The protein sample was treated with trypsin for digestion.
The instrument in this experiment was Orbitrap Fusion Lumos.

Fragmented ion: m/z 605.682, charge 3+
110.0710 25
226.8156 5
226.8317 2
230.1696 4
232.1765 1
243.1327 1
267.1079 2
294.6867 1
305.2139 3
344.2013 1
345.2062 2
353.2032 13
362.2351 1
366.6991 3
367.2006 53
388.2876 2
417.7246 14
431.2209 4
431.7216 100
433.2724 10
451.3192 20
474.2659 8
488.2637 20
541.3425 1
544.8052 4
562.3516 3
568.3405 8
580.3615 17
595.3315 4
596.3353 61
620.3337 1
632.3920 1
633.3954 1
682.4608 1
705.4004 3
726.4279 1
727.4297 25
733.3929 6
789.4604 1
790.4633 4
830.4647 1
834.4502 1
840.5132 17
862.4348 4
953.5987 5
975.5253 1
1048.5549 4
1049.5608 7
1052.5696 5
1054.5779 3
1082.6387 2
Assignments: y1 451.3192 | y2 580.3615 | y3 727.4297 | y4 840.5132 | y5 953.5987 | y6 1082.6387 | b1 362.2351 | b2 433.2724 | b3 596.3353 | b4 733.3929 | b4++ 367.2006 | b5 862.4348 | b5++ 431.7216 | b6 975.5253 | b6++ 488.2637 | b7++ 544.8052 | y2-H2O 562.3516 | a3 568.3405 | a4 705.4004 | int(EI) 243.1327 | int(HE) 267.1079 | Imm-H 110.0710 | intact tag 305.2139
Likeliest peptide: (+304.21)-GAYHEILFEK(+304.21)
Reliability: very high
Lower-ranked matches: nothing close
Modified residues: a TMTpro tag on the N-terminus and a TMTpro tag on K10; Explained intensity: 80%; Bond coverage: 9 of 9